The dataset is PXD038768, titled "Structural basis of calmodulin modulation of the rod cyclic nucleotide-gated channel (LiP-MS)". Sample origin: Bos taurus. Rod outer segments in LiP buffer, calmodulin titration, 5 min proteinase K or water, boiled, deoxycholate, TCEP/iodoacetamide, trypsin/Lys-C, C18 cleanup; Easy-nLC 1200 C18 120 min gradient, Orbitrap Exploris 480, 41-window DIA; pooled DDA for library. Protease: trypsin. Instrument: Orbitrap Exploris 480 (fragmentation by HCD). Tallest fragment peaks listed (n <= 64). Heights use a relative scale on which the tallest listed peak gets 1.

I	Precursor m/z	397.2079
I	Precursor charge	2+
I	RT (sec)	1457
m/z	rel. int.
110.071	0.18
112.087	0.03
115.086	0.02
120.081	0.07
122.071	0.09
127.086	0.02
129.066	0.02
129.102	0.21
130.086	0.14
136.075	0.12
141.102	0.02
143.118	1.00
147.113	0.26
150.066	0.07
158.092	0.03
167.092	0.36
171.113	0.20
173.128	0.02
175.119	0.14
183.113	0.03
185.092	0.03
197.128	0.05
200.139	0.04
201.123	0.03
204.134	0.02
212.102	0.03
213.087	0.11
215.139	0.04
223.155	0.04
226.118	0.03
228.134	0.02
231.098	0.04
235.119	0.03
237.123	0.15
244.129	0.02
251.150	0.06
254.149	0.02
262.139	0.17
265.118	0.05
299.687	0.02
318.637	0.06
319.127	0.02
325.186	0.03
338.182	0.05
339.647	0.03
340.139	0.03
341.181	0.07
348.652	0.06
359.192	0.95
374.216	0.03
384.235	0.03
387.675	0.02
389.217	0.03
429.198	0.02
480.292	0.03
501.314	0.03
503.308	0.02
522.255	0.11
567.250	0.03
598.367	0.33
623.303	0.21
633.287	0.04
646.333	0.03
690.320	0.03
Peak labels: 129.10 y1-H2O, 130.09 y1-NH3, 136.08 Y immonium, 143.12 a2, 147.11 y1, 171.11 b2, 173.13 int. VT-CO, 183.11 int. VT-H2O, 185.09 int. PD-CO, 201.12 int. VT, 213.09 int. PD, 237.12 int. TY-CO, 244.13 y2-H2O, 254.15 b3-H2O, 262.14 y2, 265.12 int. TY, 341.18 y3-H2O, 359.19 y3, 522.26 y4, 623.30 y5
Proposed peptide: AVTYPDK
Conf.: confident
Molecular formula: C36H56N8O12
Monoisotopic mass: 792.4018 Da
Mass error: -0.7 ppm
Species: Bos taurus
Neutral mass: 792.401 Da
Specificity: one end was not made by the enzyme
Order taken from the database: A1-V2